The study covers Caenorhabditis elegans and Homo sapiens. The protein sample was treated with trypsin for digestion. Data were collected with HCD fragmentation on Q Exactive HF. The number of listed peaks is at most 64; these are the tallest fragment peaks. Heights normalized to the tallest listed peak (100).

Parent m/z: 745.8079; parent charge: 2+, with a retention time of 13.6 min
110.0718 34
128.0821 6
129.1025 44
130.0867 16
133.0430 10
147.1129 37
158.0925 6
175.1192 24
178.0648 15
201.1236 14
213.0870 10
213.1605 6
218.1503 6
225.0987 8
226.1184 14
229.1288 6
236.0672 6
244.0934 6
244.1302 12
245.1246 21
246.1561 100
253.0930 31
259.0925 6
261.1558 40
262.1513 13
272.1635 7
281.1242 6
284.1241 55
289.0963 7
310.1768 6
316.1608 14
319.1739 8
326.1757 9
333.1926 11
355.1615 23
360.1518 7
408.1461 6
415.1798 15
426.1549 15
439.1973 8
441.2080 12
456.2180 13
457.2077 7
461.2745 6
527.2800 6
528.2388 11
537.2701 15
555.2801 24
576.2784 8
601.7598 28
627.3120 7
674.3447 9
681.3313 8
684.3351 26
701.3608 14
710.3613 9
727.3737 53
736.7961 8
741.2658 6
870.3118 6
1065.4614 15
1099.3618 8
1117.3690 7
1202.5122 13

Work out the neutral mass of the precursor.
From (m/z − 1.00728) × 2 we get 1489.601 Da.

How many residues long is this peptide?
12 residues in total.

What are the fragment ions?
  147.11 y1
  261.16 y2
  461.27 y4
  1065.46 y9
  1202.51 y10
  601.76 y10++
  289.10 b2
  426.15 b3
  741.27 b6
  870.31 b7
  1117.37 b9
  129.10 y1-H2O
  130.09 y1-NH3
  244.13 y2-NH3
  408.15 b3-H2O
  1099.36 b9-H2O
  133.04 a1
  736.80 precursor-H2O++
  110.07 imm(H)

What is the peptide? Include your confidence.
C(cam)QHGEEEC(cam)SINK
Match confidence: 99%

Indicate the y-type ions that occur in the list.
y1, y2, y4, y9 and y10.